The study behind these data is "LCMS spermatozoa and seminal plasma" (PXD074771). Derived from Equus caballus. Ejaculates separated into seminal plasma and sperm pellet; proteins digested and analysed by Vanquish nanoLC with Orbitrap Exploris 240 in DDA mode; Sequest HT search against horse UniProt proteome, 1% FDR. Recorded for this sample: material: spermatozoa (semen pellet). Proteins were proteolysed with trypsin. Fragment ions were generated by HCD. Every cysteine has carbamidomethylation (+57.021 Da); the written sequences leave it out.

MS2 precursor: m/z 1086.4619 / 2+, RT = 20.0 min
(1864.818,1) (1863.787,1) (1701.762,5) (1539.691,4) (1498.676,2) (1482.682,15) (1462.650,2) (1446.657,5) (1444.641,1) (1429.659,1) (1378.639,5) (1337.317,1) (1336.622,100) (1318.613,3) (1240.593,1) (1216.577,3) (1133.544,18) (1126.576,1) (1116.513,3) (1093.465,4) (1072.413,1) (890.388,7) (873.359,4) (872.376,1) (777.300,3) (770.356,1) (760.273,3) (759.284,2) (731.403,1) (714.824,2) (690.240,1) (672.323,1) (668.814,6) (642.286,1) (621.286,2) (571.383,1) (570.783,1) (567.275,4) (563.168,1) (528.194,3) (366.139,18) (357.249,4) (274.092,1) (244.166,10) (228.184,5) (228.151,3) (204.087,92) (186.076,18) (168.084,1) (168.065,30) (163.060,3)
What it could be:
#1 AGCN(HexNAc2Hex3Fuc1)CTILPK [fairly high]
Mods: an N-glycan of composition HexNAc2Hex3Fuc1 on N4
Formula: C86H146N16O44S2
Theoretical neutral mass: 2170.9120 Da
Intensity explained: 86%
Cleavages seen: 4 of 9
Taxon: Equus caballus
Precursor neutral mass: 2170.909 Da
Order taken from the database: A1-N4, T6-I7, P9-K10
Interpreted peaks: ox HexNAc-2H2O = 168.065, ox HexNAc-H2O = 186.076, ox HexNAc = 204.087, y2 = 244.166, y3 = 357.249, ox HexHexNAc = 366.139, ox Hex2HexNAc = 528.194, b5 = 563.168, Y0^2 = 567.275, y5 = 571.383, Y1^2 = 668.814, y6 = 731.403, b7-18 = 759.284, b7-17 = 760.273, Y2^2 = 770.356, b7 = 777.300, b8-18 = 872.376, b8-17 = 873.359, b8 = 890.388, Y0 = 1133.544, Y1 = 1336.622, Y1+Fuc = 1482.682, Y2 = 1539.691, Y3 = 1701.762, Y4 = 1863.787